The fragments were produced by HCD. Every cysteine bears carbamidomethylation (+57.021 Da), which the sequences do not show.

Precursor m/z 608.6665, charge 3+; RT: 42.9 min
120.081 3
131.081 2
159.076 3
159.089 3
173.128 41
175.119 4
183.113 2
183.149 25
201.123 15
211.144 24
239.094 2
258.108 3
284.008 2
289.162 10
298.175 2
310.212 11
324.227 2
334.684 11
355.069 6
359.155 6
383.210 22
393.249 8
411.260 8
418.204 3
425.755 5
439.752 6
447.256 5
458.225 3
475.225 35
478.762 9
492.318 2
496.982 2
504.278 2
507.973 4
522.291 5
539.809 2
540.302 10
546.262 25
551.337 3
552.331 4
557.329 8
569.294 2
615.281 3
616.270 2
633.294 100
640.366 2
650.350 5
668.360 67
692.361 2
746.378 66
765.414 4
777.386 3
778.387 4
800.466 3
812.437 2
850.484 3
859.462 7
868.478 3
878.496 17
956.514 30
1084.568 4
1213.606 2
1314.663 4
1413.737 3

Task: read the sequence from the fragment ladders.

For the precursor at m/z 608.6665 in charge state 3+, the neutral mass is 1822.978 Da.

Reading from the C-terminal end, the y series starts at water plus a proton (19.018):
y1 175.119: +156.101 = R
y2 289.162: +114.043 = N
y3 418.204: +129.042 = E
y4 475.225: +57.021 = G
y5 546.262: +71.037 = A
y6 633.294: +87.032 = S
y7 746.378: +113.084 = L/I
y8 859.462: +113.084 = L/I
y9 956.514: +97.052 = P
y10 1084.568: +128.054 = Q
y11 1213.606: +129.038 = E
y12 1314.663: +101.057 = T
y13 1413.737: +99.074 = V
What is left from the last y ion to MH+: 410.25 = a gap, left open

Beginning at a proton (1.007), read the b ions from the N-terminus:
b2 201.123: +200.116 = a gap consistent with L/I + S, or T + V
b3 298.175: +97.052 = P
b4 411.260: +113.085 = L/I
b 868.478: +457.218 = a gap, left open

That gives (200.116 Da)PLVTEQPLLSAGENR; these steps do not settle the rest. Mass does not tell L from I, so L stands for either.

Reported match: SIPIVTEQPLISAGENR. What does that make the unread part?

200.116 Da is SI, whose residues add up to 200.116.
Whole peptide: calculated 1822.979 Da, measured 1822.978.

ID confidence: almost certain
Matched peaks:
mz,ion
131.081,internal SA-CO
159.076,internal SA
173.128,a_2
175.119,y_1
183.113,b_2-H2O
183.149,internal IP-CO
201.123,b_2
211.144,internal IP
258.108,internal EQ
289.162,y_2
298.175,b_3
310.212,internal PIV
324.227,internal IPI
359.155,internal TEQ
393.249,b_4-H2O
411.260,b_4
418.204,y_3
458.225,internal VTEQ
475.225,y_4
478.762,y_9++
492.318,b_5-H2O
540.302,internal PIVTE
546.262,y_5
615.281,y_6-H2O
616.270,y_6-NH3
633.294,y_6
668.360,internal PIVTEQ
746.378,y_7
812.437,y_15++
859.462,y_8
868.478,b_8
956.514,y_9
1084.568,y_10
1213.606,y_11
1314.663,y_12
1413.737,y_13